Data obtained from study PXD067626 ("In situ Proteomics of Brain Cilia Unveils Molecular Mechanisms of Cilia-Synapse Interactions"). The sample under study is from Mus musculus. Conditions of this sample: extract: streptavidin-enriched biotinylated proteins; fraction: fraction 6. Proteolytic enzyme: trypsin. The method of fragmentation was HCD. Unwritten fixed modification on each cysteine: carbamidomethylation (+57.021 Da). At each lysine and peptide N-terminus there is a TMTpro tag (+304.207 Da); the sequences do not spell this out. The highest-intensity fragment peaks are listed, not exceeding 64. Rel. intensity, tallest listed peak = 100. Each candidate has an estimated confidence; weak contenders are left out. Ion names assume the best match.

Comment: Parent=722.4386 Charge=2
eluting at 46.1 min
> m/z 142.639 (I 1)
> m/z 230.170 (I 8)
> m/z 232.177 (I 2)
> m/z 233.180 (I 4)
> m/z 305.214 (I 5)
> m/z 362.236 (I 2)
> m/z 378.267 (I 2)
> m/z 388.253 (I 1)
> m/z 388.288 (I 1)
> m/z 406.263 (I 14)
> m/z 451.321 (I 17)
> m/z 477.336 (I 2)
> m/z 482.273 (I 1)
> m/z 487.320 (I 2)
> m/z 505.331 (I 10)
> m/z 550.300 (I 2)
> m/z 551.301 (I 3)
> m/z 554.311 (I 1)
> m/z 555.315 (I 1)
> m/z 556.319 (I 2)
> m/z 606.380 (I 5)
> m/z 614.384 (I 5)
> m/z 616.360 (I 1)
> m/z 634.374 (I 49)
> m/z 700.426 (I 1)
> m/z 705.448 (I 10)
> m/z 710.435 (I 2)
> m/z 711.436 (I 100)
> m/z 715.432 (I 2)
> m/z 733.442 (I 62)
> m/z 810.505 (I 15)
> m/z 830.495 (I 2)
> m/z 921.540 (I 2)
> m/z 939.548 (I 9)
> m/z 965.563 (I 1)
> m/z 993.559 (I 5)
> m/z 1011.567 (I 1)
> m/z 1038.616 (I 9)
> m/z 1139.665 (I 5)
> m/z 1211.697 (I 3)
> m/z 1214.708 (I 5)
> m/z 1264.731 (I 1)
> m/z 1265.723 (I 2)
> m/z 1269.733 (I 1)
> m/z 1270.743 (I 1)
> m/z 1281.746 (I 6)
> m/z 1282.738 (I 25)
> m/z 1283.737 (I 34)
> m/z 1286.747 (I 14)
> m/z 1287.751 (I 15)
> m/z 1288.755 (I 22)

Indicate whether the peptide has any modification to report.
Modifications to report: none.

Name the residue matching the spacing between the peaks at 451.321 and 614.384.
The gap is 163.063, which matches tyrosine (Y), residue mass 163.063.

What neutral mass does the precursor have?
The m/z less the proton mass (1.00728), all multiplied by 2, is 1442.863 Da.

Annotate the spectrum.
y1: 451.321
y2: 614.384
y3: 711.436
y4: 810.505
y5: 939.548
y6: 1038.616
b1: 406.263
b2: 505.331
b3: 634.374
b4: 733.442
b5: 830.495
b6: 993.559
y5-H2O: 921.540
b2-H2O: 487.320
b3-H2O: 616.360
b4-H2O: 715.432
a1: 378.267
a2: 477.336
a3: 606.380
a4: 705.448
a6: 965.563
whole tag: 305.214

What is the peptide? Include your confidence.
TVEVPYK
Est. probability: 99%

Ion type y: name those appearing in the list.
y1, y2, y3, y4, y5 and y6.

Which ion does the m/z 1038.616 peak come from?
m/z 1038.616 is assigned as y6, that is, the last 6 residues (VEVPYK), charge 1+.

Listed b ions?
b1, b2, b3, b4, b5 and b6.